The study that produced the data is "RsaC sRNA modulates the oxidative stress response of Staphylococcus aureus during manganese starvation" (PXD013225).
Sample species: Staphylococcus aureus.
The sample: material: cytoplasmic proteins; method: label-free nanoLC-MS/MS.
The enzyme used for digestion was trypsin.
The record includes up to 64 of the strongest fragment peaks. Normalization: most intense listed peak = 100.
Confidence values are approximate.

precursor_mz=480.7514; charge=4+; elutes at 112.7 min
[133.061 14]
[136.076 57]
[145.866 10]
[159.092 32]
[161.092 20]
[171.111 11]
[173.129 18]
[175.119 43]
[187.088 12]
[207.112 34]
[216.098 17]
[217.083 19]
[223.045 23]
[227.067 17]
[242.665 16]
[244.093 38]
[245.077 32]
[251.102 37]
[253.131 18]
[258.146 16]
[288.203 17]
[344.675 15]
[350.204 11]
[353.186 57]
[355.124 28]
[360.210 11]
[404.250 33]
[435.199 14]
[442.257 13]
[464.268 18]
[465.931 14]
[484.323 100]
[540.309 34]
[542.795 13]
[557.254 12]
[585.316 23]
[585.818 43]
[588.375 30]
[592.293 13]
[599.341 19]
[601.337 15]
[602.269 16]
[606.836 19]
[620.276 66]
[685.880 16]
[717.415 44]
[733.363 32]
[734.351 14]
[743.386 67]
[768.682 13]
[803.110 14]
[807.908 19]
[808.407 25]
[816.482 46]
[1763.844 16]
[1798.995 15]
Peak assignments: {"404.25": "y3", "588.38": "y5", "717.42": "y6", "816.48": "y7", "435.20": "b3", "620.28": "b5", "733.36": "b6", "258.15": "y2-H2O", "350.20": "y6-H2O^2", "585.32": "y10-H2O^2", "602.27": "b5-H2O", "251.10": "a2", "136.08": "immonium Y"}
Rank 1: DYRQGLQDQVEALKEK
Match probability: 0.90
Chemical formula: C82H134N24O29
Mass error: +0.9 ppm
Intensity explained: 30%
Bond coverage: 7 of 15
Protein: Bifunctional protein FolD (folD, Q99V34)
Species: Staphylococcus aureus
Stretches of unproven order: D1-R3, Q4-G5, Q7-Q9, A12-L13, K14-K16